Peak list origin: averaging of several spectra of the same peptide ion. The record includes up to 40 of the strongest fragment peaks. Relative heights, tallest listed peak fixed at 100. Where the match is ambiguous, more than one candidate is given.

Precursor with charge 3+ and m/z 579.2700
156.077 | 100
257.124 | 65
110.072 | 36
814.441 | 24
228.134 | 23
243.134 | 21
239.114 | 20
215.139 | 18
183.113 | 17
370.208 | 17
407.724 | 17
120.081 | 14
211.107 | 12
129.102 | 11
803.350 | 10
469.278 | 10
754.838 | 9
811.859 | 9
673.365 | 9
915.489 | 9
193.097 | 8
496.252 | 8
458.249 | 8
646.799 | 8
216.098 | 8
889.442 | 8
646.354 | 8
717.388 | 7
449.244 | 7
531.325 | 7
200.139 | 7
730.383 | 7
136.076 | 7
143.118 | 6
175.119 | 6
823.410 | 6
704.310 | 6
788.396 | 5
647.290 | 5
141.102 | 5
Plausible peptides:
1. INTDC(+57.02)DKTDGFVITH (confidence 0.99)
Modifications: carbamidomethylation on C5
Monoisotopic mass: 1734.7883 Da
Explained intensity: 68%
Cleavages seen: 11 of 14
Protein: L-asparaginase 2 (ansB, P00805)
Residues the ladder does not order: C5-K7, G10-F11
Explained peaks: y(1) = 156.077; y(2) = 257.124; y(3) = 370.208; y(4) = 469.278; y(6) = 673.365; y(7) = 788.396; y(8) = 889.442; y(11)(2+) = 646.799; y(12)(2+) = 704.310; y(13)(2+) = 754.838; y(14)(2+) = 811.859; b(2) = 228.134; y(2)-18 = 239.114; y(14)-17(2+) = 803.350; b(2)-17 = 211.107; a(2) = 200.139; int IT = 215.139; int NT = 216.098; Imm-H = 110.072; Imm-F = 120.081; y(11)(2+)+i = 647.290

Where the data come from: The biological source of the sample is Escherichia coli. Fragmentation technique: HCD.